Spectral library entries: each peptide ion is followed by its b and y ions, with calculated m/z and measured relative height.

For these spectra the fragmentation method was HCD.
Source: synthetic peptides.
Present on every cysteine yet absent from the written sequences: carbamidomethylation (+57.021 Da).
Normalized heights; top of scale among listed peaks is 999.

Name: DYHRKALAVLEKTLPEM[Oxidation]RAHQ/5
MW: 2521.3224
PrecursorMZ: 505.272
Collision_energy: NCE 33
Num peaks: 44
147.076 999 y_1
279.098 30 b_2
284.135 100 y_2
286.632 30 b_4(2+)
295.473 30 y_7(3+)
329.658 280 y_5(2+)
333.168 20 y_8(3+)
350.680 130 b_5(2+)
355.172 30 y_3
386.198 180 b_6(2+)
394.179 10 y_6(2+)
409.549 70 y_10(3+)
416.156 90 b_3
442.706 979 y_7(2+)
452.563 20 y_11(3+)
478.259 420 b_8(2+)
490.257 60 y_12(3+)
499.248 200 y_8(2+)
509.288 150 b_13(3+)
511.274 40 y_4
523.280 40 y_13(3+)
527.793 839 b_9(2+)
546.982 120 b_14(3+)
549.772 250 y_9(2+)
579.333 120 b_15(3+)
584.335 330 b_10(2+)
584.654 30 y_15(3+)
613.819 140 y_10(2+)
622.348 40 b_16(3+)
648.857 220 b_11(2+)
658.309 30 y_5
671.359 20 b_17(3+)
678.340 60 y_11(2+)
700.353 30 b_5
712.904 100 b_12(2+)
734.882 20 y_12(2+)
763.428 50 b_13(2+)
771.390 20 b_6
784.417 30 y_13(2+)
787.352 30 y_6
819.970 40 b_14(2+)
884.404 130 y_7
955.511 20 b_8
1054.579 30 b_9

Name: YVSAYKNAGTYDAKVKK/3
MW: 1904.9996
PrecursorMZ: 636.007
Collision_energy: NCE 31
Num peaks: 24
147.113 150 y_1
263.139 310 b_2
275.208 120 y_2
287.208 30 y_5(2+)
350.171 50 b_3
374.276 60 y_3
426.253 40 y_7(2+)
502.371 40 y_4
573.408 110 y_5
584.271 40 b_5
597.828 50 y_11(2+)
661.875 120 y_12(2+)
688.435 90 y_6
712.366 20 b_6
743.407 170 y_13(2+)
778.925 80 y_14(2+)
822.441 999 y_15(2+)
851.499 80 y_7
871.975 130 y_16(2+)
952.546 40 y_8
1009.568 110 y_9
1080.605 70 y_10
1194.648 120 y_11
1322.743 40 y_12

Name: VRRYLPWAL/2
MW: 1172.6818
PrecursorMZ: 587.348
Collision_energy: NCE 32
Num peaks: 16
132.102 224 y_1
203.139 343 y_2
256.177 30 b_2
344.716 134 b_5(2+)
389.218 45 y_3
393.243 239 b_6(2+)
412.278 104 b_3
486.271 999 y_4
521.801 611 b_8(2+)
537.814 60 y_8(2+)
575.341 45 b_4
599.355 60 y_5
688.425 194 b_5
918.520 134 y_7
971.557 60 b_7
1042.594 30 b_8

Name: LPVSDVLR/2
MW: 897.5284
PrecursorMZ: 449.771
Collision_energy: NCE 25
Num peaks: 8
211.144 90 b_2
310.213 20 b_3
387.271 30 y_3
393.229 999 y_7(2+)
502.298 30 y_4
589.330 260 y_5
688.399 220 y_6
785.452 120 y_7

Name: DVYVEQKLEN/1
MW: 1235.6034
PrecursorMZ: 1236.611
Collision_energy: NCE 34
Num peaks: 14
215.103 220 b_2
375.187 20 y_3
378.166 999 b_3
477.234 440 b_4
503.282 300 y_4
606.277 230 b_5
631.341 90 y_5
734.336 80 b_6
760.384 70 y_6
859.452 20 y_7
862.430 30 b_7
975.515 280 b_8
1022.515 20 y_8
1104.557 90 b_9

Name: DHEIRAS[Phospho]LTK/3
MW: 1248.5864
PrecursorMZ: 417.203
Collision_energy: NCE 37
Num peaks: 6
147.113 440 y_1
248.160 150 y_2
253.093 999 b_2
326.164 160 b_5(2+)
361.683 50 b_6(2+)
382.136 220 b_3

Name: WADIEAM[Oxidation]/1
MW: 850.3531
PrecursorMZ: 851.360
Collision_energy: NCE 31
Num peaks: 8
166.053 589 y_1
237.090 390 y_2
258.124 210 b_2
366.133 100 y_3
373.151 999 b_3
486.235 60 b_4
615.277 120 b_5
686.314 120 b_6

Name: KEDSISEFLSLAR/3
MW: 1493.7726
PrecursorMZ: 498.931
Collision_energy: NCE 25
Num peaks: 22
175.119 30 y_1
223.640 30 y_4(2+)
246.156 100 y_2
280.182 70 y_5(2+)
330.664 20 b_6(2+)
353.716 50 y_6(2+)
359.240 160 y_3
395.185 20 b_7(2+)
446.272 999 y_4
460.204 30 b_4
468.719 40 b_8(2+)
525.261 10 b_9(2+)
559.356 400 y_5
568.777 20 b_10(2+)
573.288 130 b_5
660.320 50 b_6
706.425 160 y_6
789.362 350 b_7
835.467 30 y_7
922.499 20 y_8
936.431 280 b_8
1049.515 20 b_9

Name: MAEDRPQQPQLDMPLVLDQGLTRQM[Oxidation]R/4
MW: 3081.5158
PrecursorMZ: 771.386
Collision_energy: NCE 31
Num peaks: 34
175.119 90 y_1
203.085 250 b_2
332.127 40 b_3
414.687 30 b_7(2+)
478.716 140 b_8(2+)
503.267 350 y_8(2+)
514.952 80 y_13(3+)
527.243 60 b_9(2+)
558.632 20 y_14(3+)
560.780 20 y_9(2+)
591.272 90 b_10(2+)
603.255 120 b_5
617.322 110 y_10(2+)
647.814 20 b_11(2+)
666.856 140 y_11(2+)
677.356 20 y_17(3+)
705.328 70 b_12(2+)
709.706 110 y_18(3+)
723.398 120 y_12(2+)
771.925 999 y_13(2+)
828.367 220 b_7
837.445 310 y_14(2+)
879.464 50 y_22(3+)
894.958 370 y_15(2+)
917.806 70 y_23(3+)
951.500 310 y_16(2+)
956.425 709 b_8
960.820 190 y_24(3+)
984.499 230 y_25(3+)
1005.526 50 y_8
1015.530 50 y_17(2+)
1064.056 220 y_18(2+)
1181.537 70 b_10
1409.648 50 b_12

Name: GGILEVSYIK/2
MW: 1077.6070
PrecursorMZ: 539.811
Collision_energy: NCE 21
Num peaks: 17
147.113 130 y_1
228.134 649 b_3
260.197 50 y_2
341.218 280 b_4
423.260 110 y_3
426.247 260 y_7(2+)
470.261 160 b_5
482.789 190 y_8(2+)
510.292 240 y_4
511.300 50 y_9(2+)
569.329 90 b_6
609.361 440 y_5
656.361 50 b_7
738.403 999 y_6
819.425 20 b_8
851.487 899 y_7
932.509 50 b_9

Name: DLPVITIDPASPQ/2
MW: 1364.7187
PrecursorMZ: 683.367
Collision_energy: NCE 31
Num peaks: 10
147.076 110 y_1
229.118 30 b_2
244.129 999 y_2
326.171 130 b_3
331.161 110 y_3
425.239 160 b_4
499.251 100 y_5
538.324 60 b_5
614.278 30 y_6
639.371 130 b_6